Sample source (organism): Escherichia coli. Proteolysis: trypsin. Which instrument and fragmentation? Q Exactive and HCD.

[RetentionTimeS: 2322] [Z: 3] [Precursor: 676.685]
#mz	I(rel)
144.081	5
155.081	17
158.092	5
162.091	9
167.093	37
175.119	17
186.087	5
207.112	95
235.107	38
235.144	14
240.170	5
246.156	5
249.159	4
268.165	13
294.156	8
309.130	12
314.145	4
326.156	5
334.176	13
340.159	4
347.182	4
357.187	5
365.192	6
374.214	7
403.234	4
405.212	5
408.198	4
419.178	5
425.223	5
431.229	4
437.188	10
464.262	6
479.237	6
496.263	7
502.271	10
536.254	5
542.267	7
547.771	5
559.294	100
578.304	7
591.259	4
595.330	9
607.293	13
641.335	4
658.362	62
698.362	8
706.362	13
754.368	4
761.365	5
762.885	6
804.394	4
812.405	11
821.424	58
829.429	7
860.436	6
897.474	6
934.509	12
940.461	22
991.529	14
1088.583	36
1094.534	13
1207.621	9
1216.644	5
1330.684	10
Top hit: SFVAVH(+57.02)NQPGLYVGQQAR, 0.90
Theoretical neutral mass: 2027.0337 Da; Matched intensity: 81%; Bond coverage: 16 of 17; From protein: Outer membrane protein Slp (slp, P37194); Residues: 37-54; Organism: Escherichia coli; Precursor neutral mass: 2027.033 Da; Order not fixed by the main ion series: S1-F2
Assigned peaks:
155.081 int(PG)
158.092 y1-NH3
175.119 y1
186.087 int(GQ)
207.112 a2
235.107 b2
246.156 y2
268.165 int(PGL)
294.156 int(VH(+57.02))
309.130 int(H(+57.02)N)
314.145 int(GQQ)
334.176 b3
340.159 int(NQP)
357.187 y3-NH3
365.192 int(AVH(+57.02))
374.214 y3
405.212 b4
408.198 int(VH(+57.02)N)
431.229 int(PGLY)
437.188 int(H(+57.02)NQ)
464.262 int(VAVH(+57.02))
479.237 int(AVH(+57.02)N)
502.271 y4
536.254 int(VH(+57.02)NQ)
542.267 y5-NH3
547.771 b10^2
559.294 y5
641.335 y6-NH3
658.362 y6
698.362 b6
754.368 y13-NH3^2
762.885 y13^2
804.394 y7-NH3
812.405 b7
821.424 y7
897.474 y16^2
934.509 y8
940.461 b8
991.529 y9
1088.583 y10
1094.534 b10
1207.621 b11
1216.644 y11
1330.684 y12